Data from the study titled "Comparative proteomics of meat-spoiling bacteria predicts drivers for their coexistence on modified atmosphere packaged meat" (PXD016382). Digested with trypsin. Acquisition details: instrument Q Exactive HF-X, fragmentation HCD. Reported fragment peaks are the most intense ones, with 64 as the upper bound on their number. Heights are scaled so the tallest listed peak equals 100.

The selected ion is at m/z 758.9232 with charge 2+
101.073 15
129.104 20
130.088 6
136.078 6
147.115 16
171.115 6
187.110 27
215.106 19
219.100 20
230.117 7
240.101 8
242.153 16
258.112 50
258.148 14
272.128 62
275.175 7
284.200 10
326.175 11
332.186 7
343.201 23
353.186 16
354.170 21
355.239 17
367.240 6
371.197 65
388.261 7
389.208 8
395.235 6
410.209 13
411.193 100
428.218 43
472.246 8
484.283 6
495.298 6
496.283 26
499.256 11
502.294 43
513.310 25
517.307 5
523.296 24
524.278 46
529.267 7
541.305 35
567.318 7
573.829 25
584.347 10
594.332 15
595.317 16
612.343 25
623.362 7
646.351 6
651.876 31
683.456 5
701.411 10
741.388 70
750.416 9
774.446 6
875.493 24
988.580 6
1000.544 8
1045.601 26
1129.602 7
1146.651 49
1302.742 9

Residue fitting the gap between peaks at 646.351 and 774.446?
Peak-to-peak difference 128.095; matches lysine (K), residue mass 128.095.

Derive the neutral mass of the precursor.
Evaluating 2 × (m/z − 1.00728) gives 1515.832 Da.

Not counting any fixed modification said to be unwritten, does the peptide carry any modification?
No, nothing to report.

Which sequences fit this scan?
DVGVTGITKEELQK
Match probability: 99%

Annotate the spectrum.
371.20 is b4, 272.13 is b3, 1146.65 is y10, 651.88 is y12++, 187.11 is a2, 1045.60 is y9, 573.83 is y10++, 875.49 is y7, 343.20 is a4, 129.10 is y1-H2O, 215.11 is b2, 353.19 is b4-H2O, 147.12 is y1, 101.07 is imm. Q, 258.15 is y2-NH3, 701.41 is y13++, 1302.74 is y12, 750.42 is parent-NH3++, 1000.54 is b10, 472.25 is b5, 529.27 is b6, 275.18 is y2, 623.36 is y11++, 388.26 is y3, 774.45 is y6, 646.35 is y5, 130.09 is y1-NH3, 988.58 is y8, 517.31 is y4